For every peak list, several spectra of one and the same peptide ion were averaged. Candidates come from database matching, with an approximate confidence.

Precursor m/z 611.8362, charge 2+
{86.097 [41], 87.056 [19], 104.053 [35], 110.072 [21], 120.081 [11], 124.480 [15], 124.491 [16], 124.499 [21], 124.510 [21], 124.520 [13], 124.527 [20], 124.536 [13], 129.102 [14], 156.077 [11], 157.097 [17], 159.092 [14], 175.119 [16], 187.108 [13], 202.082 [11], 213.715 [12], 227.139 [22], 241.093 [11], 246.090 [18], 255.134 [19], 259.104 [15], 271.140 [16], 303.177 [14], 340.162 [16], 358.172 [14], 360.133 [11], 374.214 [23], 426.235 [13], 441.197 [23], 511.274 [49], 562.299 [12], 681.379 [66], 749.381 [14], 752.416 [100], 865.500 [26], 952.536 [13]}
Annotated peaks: 175.119 (y_1) | 303.177 (y_3) | 374.214 (y_4) | 511.274 (y_5) | 681.379 (y_7) | 752.416 (y_8) | 865.500 (y_9) | 952.536 (y_10) | 562.299 (y_12++) | 157.097 (b_2) | 271.140 (b_3) | 358.172 (b_4) | 340.162 (b_4-H2O) | 129.102 (a_2) | 202.082 (int. NS) | 241.093 (int. GNS-H2O) | 259.104 (int. GNS) | 86.097 (L/I immonium) | 87.056 (N immonium) | 110.072 (H immonium)
Candidates, best first: {"VGNSLAAVHAGAR": 0.99}
Modifications: none | Explained intensity: 60% | Organism: Escherichia coli | Order taken from the database: A7-V8, G11-A12

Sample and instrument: The sample material stems from Escherichia coli. Which fragmentation method? HCD.